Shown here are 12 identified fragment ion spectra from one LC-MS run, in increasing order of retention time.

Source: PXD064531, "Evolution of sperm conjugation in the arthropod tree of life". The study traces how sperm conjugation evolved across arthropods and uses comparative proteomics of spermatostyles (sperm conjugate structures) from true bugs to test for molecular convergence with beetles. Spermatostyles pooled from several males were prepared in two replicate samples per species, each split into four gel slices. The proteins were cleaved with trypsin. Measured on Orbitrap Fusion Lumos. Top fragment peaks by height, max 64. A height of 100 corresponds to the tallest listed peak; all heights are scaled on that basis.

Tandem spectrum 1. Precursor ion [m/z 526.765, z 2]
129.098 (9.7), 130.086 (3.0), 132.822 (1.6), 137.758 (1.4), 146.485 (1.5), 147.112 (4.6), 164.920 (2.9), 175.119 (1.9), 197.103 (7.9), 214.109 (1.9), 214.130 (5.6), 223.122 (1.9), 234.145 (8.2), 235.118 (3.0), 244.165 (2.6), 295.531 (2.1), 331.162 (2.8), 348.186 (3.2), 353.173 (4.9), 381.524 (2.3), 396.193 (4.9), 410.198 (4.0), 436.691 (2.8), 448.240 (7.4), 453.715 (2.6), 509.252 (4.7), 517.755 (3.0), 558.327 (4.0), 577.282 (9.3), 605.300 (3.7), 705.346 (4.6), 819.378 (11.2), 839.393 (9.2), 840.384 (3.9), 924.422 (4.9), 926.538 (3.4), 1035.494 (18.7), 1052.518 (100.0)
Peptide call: GRPHEQNSK [high, 99%]
Fragment ions: 147.112 y1 +K; 234.145 y2 +S; 348.186 y3 +N; 605.300 y5 +EQ; 839.393 y7 +PH; 214.130 b2 +GR; 448.240 b4 +PH; 577.282 b5 +E; 705.346 b6 +Q; 353.173 b6²⁺; 819.378 b7 +N; 410.198 b7²⁺; 453.715 b8²⁺ +S; 130.086 y1-NH3; 331.162 y3-NH3; 197.103 b2-NH3; 517.755 p-H2O²⁺; 1052.518 p

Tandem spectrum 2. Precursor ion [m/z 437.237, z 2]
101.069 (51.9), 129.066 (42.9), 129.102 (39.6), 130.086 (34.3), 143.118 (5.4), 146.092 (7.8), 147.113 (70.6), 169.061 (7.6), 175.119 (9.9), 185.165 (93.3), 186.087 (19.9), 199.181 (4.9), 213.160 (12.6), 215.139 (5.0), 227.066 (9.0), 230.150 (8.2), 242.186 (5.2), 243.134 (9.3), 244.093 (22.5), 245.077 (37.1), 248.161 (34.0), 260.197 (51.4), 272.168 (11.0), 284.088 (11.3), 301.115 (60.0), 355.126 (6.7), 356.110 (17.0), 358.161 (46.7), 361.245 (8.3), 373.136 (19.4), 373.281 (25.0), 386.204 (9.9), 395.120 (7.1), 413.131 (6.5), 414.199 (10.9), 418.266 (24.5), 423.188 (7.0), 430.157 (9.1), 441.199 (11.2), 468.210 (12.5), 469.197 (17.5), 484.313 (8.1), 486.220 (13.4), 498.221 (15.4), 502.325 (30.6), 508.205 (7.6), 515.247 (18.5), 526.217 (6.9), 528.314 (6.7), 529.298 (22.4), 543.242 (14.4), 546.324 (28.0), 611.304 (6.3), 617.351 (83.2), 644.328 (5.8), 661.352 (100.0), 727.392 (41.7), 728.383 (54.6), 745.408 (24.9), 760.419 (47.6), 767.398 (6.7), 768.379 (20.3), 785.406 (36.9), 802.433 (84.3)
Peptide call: AGQDELIK [high, 99%]
Fragment ions: 147.113 y1 +K; 260.197 y2 +I; 373.281 y3 +L; 502.325 y4 +E; 617.351 y5 +D; 745.408 y6 +Q; 802.433 y7 +G; 129.066 b2 +AG; 129.102 y1-H2O; 130.086 y1-NH3; 242.186 y2-H2O; 484.313 y4-H2O; 727.392 y6-H2O; 728.383 y6-NH3; 785.406 y7-NH3; 355.126 b4-NH3; 301.115 int GQD; 358.161 int DEL; 373.136 int QDE; 430.157 int GQDE; 486.220 int QDEL
Likely also present: LVDQGLTK (2+, m/z 437.26): 213.160 b2; 248.161 y2; 361.245 y3; 418.266 y4; 546.324 y5; 661.352 y6; 760.419 y7

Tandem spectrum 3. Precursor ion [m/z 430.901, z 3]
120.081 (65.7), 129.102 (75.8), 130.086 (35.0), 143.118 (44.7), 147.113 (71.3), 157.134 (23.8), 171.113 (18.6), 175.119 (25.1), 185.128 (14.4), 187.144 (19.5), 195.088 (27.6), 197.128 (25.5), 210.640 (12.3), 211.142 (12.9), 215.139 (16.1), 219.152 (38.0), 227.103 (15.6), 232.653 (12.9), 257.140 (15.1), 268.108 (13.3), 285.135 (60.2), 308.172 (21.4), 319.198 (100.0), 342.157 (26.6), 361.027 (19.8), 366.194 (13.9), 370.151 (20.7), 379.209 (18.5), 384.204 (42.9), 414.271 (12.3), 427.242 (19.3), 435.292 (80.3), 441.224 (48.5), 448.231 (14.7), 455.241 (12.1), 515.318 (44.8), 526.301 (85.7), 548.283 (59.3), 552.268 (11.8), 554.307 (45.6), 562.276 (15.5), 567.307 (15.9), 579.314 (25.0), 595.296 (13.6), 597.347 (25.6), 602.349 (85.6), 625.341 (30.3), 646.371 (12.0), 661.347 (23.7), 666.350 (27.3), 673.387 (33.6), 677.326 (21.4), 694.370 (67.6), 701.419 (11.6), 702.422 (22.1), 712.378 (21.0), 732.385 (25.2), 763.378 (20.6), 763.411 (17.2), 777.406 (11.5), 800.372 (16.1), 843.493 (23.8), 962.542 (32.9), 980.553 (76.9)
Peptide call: VFHGLASM[+15.9949]ITAK [high, 99%]
Fragment ions: 147.113 y1 +K; 319.198 y3 +TA; 579.314 y5 +M[+15.9949]I; 666.350 y6 +S; 384.204 b3 +VFH; 441.224 b4 +G; 554.307 b5 +L; 625.341 b6 +A; 712.378 b7 +S; 129.102 y1-H2O; 130.086 y1-NH3; 414.271 y4-H2O; 515.318 y5-CH4SO; 602.349 y6-CH4SO; 673.387 y7-CH4SO; 843.493 y9-CH4SO; 980.553 y10-CH4SO; 366.194 b3-H2O; 694.370 b7-H2O; 219.152 a2; 597.347 a6; 308.172 int HGL; 342.157 int FHG; 379.209 int HGLA; 455.241 int FHGL; 120.081 imm(F)

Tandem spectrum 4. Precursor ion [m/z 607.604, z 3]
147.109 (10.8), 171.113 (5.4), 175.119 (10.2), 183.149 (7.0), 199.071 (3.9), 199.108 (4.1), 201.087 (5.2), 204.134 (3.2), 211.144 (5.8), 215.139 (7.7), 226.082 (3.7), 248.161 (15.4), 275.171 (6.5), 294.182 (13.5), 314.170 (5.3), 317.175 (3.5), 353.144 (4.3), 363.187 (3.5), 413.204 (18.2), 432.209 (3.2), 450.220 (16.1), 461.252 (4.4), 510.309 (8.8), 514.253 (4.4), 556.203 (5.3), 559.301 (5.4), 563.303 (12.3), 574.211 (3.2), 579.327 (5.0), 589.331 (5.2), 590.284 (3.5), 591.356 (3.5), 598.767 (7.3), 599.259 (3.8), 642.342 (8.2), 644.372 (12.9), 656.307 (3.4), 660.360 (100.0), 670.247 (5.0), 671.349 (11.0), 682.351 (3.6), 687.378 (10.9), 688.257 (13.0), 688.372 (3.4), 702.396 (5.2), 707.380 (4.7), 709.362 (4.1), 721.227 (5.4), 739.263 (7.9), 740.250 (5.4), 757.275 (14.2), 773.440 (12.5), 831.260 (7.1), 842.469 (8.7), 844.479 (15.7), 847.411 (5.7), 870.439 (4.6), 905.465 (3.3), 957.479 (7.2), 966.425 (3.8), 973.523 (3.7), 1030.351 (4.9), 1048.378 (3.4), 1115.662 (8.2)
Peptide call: QNTDDNC[+57.0215]EALPLSDTK [high, 99%]
Fragment ions: 248.161 y2 +TK; 363.187 y3 +D; 450.220 y4 +S; 563.303 y5 +L; 660.360 y6 +P; 773.440 y7 +L; 844.479 y8 +A; 973.523 y9 +E; 574.211 b5; 688.257 b6 +N; 1048.378 b9 +C[+57.0215]EA; 432.209 y4-H2O; 642.342 y6-H2O; 226.082 b2-NH3; 556.203 b5-H2O; 670.247 b6-H2O; 831.260 b7-NH3; 1030.351 b9-H2O; 183.149 int LP-CO; 201.087 int EA; 211.144 int LP; 314.170 int EAL; 413.204 int PLSD; 514.253 int PLSDT

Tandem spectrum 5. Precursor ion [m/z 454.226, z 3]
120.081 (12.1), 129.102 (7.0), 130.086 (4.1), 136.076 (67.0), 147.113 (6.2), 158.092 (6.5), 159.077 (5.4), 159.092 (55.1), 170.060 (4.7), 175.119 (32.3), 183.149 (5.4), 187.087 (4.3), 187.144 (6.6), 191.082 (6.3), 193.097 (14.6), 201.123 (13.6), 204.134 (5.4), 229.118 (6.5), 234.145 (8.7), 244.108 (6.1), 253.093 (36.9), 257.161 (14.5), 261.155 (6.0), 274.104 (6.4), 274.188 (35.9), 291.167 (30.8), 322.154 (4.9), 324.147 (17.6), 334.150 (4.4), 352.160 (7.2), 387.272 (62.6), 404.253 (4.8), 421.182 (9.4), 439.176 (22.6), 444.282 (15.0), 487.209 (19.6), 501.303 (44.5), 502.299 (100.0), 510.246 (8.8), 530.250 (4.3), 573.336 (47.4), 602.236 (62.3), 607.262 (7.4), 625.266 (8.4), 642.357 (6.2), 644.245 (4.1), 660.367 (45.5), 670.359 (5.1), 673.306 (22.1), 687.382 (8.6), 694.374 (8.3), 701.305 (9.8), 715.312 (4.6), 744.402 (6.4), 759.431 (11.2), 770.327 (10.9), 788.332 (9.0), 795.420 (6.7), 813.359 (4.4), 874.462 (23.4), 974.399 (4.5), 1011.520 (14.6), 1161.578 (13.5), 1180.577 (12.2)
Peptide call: YWHDVSADIVR [high, 99%]
Fragment ions: 175.119 y1 +R; 274.188 y2 +V; 387.272 y3 +I; 502.299 y4 +D; 573.336 y5 +A; 660.367 y6 +S; 759.431 y7 +V; 874.462 y8 +D; 1011.520 y9 +H; 487.209 b3 +YWH; 244.108 b3²⁺; 602.236 b4 +D; 701.305 b5 +V; 788.332 b6 +S; 974.399 b8 +AD; 158.092 y1-NH3; 257.161 y2-NH3; 642.357 y6-H2O; 1180.577 y10-NH3; 770.327 b6-H2O; 421.182 b7-H2O²⁺; 322.154 a2; 673.306 a5; 159.077 int SA; 201.123 int DI-CO; 229.118 int DI; 253.093 int HD; 274.104 int SAD; 324.147 int WH; 352.160 int HDV; 439.176 int WHD; 136.076 imm(Y); 159.092 imm(W)

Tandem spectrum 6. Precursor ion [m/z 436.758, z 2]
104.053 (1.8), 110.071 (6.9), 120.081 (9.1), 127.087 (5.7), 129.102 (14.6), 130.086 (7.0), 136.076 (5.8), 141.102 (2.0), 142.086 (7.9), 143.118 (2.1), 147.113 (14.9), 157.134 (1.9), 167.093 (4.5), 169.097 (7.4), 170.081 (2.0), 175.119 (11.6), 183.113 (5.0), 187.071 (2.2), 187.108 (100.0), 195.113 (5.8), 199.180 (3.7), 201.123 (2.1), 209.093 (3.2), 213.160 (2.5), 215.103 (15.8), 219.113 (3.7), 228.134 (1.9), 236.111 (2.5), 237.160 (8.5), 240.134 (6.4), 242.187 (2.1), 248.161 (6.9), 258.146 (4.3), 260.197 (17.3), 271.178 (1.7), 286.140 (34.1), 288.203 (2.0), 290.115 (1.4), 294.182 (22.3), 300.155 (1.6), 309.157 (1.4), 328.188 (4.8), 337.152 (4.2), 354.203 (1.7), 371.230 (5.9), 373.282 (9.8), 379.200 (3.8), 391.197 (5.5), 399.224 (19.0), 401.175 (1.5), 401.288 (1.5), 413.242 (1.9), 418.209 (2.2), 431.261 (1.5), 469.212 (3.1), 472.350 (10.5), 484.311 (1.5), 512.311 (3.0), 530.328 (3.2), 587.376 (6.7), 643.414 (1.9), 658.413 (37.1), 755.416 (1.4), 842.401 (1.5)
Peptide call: DVADVLLK [high, 99%]
Fragment ions: 147.113 y1 +K; 260.197 y2 +L; 373.282 y3 +L; 472.350 y4 +V; 587.376 y5 +D; 658.413 y6 +A; 215.103 b2 +DV; 286.140 b3 +A; 129.102 y1-H2O; 130.086 y1-NH3; 242.187 y2-H2O; 187.108 a2; 258.146 a3; 187.071 int AD; 213.160 int VL; 328.188 int DVL; 399.224 int ADVL

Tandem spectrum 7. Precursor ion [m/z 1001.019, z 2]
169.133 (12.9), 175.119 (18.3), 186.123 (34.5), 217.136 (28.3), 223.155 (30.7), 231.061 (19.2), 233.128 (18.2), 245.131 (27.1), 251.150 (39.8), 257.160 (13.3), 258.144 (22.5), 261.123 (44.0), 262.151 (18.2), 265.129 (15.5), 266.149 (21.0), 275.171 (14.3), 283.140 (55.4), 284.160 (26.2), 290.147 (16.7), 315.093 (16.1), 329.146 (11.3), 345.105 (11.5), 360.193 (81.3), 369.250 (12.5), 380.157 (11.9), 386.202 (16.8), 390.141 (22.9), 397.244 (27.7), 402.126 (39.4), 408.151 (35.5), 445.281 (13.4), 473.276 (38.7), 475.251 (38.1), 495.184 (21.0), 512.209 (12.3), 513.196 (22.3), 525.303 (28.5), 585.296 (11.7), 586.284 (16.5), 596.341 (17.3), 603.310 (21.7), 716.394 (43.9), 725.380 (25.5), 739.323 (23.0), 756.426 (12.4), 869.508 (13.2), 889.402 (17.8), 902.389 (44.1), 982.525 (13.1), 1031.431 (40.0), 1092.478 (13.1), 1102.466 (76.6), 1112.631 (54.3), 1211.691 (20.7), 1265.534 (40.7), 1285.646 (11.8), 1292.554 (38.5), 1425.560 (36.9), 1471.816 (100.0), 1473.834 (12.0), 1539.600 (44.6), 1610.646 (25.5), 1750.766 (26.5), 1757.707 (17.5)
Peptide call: DDNGKPYVLPSVLQAEQK [high, 99%]
Fragment ions: 275.171 y2 +QK; 475.251 y4 +AE; 603.310 y5 +Q; 716.394 y6 +L; 1112.631 y10; 1211.691 y11 +V; 1471.816 y13 +PY; 231.061 b2 +DD; 345.105 b3 +N; 402.126 b4 +G; 889.402 b8; 1285.646 b12; 257.160 y2-H2O; 258.144 y2-NH3; 386.202 y3-H2O; 585.296 y5-H2O; 586.284 y5-NH3; 982.525 y9-NH3; 512.209 b5-H2O; 513.196 b5-NH3; 266.149 int PSV-H2O; 284.160 int PSV; 329.146 int QAE; 360.193 int PYV; 397.244 int VLPS; 473.276 int PYVL; 525.303 int PSVLQ; 596.341 int PSVLQA
Likely also present: LMFANC[+57.0215]YAEYSSSSESR (2+, m/z 1001.42): 175.119 y1; 245.131 b2; 262.151 y2; 739.323 y7; 902.389 y8; 1031.431 y9; 1102.466 y10; 1265.534 y11; 1425.560 y12; 1539.600 y13; 1610.646 y14; 1757.707 y15

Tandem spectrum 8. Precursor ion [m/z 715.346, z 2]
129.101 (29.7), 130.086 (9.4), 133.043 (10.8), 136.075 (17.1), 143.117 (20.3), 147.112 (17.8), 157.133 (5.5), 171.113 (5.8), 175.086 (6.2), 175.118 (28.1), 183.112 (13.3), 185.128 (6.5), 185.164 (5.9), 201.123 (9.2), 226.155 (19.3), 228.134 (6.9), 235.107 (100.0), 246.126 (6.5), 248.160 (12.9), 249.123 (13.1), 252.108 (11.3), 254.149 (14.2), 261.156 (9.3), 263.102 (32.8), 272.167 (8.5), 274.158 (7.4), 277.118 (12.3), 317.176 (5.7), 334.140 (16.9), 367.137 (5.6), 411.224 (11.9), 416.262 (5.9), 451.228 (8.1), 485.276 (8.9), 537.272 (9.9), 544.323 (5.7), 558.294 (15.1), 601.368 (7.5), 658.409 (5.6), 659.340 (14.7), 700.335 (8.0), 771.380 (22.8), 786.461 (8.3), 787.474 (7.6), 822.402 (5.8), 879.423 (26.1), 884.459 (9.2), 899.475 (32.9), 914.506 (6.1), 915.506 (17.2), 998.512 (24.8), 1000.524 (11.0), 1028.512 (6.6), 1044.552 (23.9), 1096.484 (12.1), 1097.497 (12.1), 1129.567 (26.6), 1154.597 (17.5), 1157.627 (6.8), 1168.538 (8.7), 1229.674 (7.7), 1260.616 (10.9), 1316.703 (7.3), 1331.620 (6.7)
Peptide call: NHDWVQIFENK [fairly high, 90%]
Fragment ions: 147.112 y1 +K; 261.156 y2 +N; 537.272 y4 +FE; 252.108 b2 +NH; 367.137 b3 +D; 129.101 y1-H2O; 130.086 y1-NH3
Likely also present: FEGVNLAYQAYR (2+, m/z 715.86): 175.118 y1; 277.118 b2; 334.140 b3; 771.380 y6; 884.459 y7; 998.512 y8; 1154.597 y10

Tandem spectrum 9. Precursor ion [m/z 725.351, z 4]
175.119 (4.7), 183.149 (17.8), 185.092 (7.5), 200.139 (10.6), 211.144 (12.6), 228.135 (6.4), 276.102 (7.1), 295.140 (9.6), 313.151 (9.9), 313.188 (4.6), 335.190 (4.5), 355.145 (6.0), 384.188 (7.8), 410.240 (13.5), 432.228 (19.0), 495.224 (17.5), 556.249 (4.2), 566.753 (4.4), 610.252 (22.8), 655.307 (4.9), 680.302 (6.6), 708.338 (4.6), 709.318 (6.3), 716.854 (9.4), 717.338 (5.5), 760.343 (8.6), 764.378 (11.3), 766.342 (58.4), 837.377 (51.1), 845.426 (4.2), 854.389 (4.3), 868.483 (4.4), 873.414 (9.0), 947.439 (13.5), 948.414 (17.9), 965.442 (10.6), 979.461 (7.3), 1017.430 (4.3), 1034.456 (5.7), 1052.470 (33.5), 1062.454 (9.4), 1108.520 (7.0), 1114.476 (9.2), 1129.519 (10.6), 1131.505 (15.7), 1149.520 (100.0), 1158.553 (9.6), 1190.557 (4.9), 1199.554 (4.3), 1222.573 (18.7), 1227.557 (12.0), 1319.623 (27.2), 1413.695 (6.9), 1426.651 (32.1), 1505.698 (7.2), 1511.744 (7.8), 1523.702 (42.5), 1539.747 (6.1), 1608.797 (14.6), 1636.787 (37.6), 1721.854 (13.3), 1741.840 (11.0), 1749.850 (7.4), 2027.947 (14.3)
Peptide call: LPPSKPPC[+57.0215]PPMTEFGIPSQAGVDC[+57.0215]TSK [high, 99%]
Fragment ions: 335.190 y3 +TSK; 495.224 y4 +C[+57.0215]; 610.252 y5 +D; 709.318 y6 +V; 766.342 y7 +G; 837.377 y8 +A; 965.442 y9 +Q; 1052.470 y10 +S; 1149.520 y11 +P; 1319.623 y13 +GI; 211.144 b2 +LP; 716.854 b13²⁺; 1636.787 b15 +FG; 948.414 y9-NH3; 1034.456 y10-H2O; 1131.505 y11-H2O; 566.753 y11-NH3²⁺; 708.338 b13-NH3²⁺; 183.149 a2; 1608.797 a15; 185.092 int PS; 228.135 int AGV; 295.140 int PSQ-H2O; 313.151 int PSQ; 313.188 int PSK; 355.145 int PPC[+57.0215]; 384.188 int PSQA; 410.240 int PPSK

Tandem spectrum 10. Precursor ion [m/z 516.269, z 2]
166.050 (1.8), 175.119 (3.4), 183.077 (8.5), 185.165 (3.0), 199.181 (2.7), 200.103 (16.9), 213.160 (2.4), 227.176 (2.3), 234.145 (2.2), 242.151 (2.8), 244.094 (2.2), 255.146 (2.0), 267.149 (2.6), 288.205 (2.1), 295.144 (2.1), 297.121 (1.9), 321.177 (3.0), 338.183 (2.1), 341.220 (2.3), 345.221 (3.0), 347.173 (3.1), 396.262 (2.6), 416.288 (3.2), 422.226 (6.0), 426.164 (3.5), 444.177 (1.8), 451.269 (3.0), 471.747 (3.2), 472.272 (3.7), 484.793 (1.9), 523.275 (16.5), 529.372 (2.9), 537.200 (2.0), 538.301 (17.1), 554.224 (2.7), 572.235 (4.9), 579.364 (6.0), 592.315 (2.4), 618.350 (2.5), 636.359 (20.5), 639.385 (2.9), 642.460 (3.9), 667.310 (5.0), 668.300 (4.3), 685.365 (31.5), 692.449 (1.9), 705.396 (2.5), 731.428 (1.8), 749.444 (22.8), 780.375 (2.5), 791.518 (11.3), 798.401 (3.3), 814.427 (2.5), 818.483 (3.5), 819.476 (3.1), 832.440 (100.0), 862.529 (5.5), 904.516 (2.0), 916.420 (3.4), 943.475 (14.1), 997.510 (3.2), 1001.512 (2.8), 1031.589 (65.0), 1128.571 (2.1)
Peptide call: AQFFSLYR [high, 99%]
Fragment ions: 175.119 y1 +R; 338.183 y2 +Y; 451.269 y3 +L; 538.301 y4 +S; 685.365 y5 +F; 832.440 y6 +F; 200.103 b2 +AQ; 347.173 b3 +F; 814.427 y6-H2O; 943.475 y7-NH3; 471.747 y7-H2O²⁺; 183.077 b2-NH3; 267.149 int FF-CO; 295.144 int FF
Likely also present: EANEQLLLLTTSSK (3+, m/z 516.28): 234.145 y2; 321.177 y3; 422.226 y4; 444.177 b4; 523.275 y5; 572.235 b5; 636.359 y6; 749.444 y7; 798.401 b7; 862.529 y8

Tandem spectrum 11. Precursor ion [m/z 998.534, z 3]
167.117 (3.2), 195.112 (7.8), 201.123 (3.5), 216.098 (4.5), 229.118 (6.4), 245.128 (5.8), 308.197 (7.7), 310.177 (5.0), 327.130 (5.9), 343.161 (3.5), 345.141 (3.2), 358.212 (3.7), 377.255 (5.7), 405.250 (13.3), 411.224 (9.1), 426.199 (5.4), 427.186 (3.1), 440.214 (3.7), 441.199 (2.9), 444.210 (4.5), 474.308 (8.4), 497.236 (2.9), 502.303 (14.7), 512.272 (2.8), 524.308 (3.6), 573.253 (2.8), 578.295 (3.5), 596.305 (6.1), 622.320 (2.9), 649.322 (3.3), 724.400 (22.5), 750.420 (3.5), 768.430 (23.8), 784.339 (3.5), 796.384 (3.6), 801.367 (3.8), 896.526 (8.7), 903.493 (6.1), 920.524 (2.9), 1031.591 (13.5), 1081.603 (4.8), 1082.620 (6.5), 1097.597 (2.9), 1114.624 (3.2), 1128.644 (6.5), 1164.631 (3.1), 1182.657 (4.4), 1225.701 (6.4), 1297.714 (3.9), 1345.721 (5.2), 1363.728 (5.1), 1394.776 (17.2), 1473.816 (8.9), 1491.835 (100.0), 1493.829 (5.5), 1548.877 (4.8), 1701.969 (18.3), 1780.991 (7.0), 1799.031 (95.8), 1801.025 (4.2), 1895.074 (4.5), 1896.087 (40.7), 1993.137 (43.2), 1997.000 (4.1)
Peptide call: VENTLEDVTPPPPLPPSQSVKPFLTYK [high, 99%]
Fragment ions: 310.177 y2 +YK; 411.224 y3 +T; 524.308 y4 +L; 768.430 y6 +PF; 896.526 y7 +K; 1082.620 y9 +SV; 1297.714 y11 +SQ; 1394.776 y12 +P; 1491.835 y13 +P; 1701.969 y15 +PL; 1799.031 y16 +P; 1896.087 y17 +P; 1993.137 y18 +P; 229.118 b2 +VE; 343.161 b3 +N; 444.210 b4 +T; 801.367 b7 +LED; 750.420 y6-H2O; 1473.816 y13-H2O; 1780.991 y16-H2O; 426.199 b4-H2O; 427.186 b4-NH3; 784.339 b7-NH3; 201.123 a2; 167.117 int PP-CO; 195.112 int PP; 216.098 int NT; 245.128 int PF; 308.197 int PPL; 327.130 int ENT-H2O; 345.141 int ENT; 358.212 int PFL; 405.250 int PPPL; 497.236 int PPSQS; 502.303 int PPPPL; 596.305 int PPSQSV

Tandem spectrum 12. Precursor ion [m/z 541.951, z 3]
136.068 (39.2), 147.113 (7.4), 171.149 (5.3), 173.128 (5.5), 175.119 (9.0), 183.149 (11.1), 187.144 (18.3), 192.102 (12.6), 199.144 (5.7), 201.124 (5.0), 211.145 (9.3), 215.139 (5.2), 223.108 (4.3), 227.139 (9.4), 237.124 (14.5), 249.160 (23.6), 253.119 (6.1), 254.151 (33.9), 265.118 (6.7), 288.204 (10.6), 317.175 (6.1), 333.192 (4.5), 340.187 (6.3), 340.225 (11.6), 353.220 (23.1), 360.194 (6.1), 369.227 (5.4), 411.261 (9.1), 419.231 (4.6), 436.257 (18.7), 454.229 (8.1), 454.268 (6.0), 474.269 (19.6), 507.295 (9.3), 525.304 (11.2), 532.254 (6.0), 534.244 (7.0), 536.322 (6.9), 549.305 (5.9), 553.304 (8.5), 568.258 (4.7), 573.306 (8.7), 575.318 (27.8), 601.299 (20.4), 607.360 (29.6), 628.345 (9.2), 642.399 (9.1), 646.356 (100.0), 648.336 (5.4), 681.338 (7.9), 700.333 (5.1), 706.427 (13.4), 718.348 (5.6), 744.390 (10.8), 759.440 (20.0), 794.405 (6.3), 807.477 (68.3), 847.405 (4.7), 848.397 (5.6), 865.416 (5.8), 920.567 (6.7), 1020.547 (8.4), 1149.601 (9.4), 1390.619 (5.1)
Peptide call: YTPLENFIATGEIR [high, 99%]
Fragment ions: 175.119 y1 +R; 288.204 y2 +I; 474.269 y4 +GE; 575.318 y5 +T; 646.356 y6 +A; 759.440 y7 +I; 1020.547 y9 +NF; 1149.601 y10 +E; 265.118 b2 +YT; 718.348 b6; 865.416 b7 +F; 628.345 y6-H2O; 700.333 b6-H2O; 847.405 b7-H2O; 848.397 b7-NH3; 237.124 a2; 340.187 int PLE; 454.229 int PLEN; 601.299 int PLENF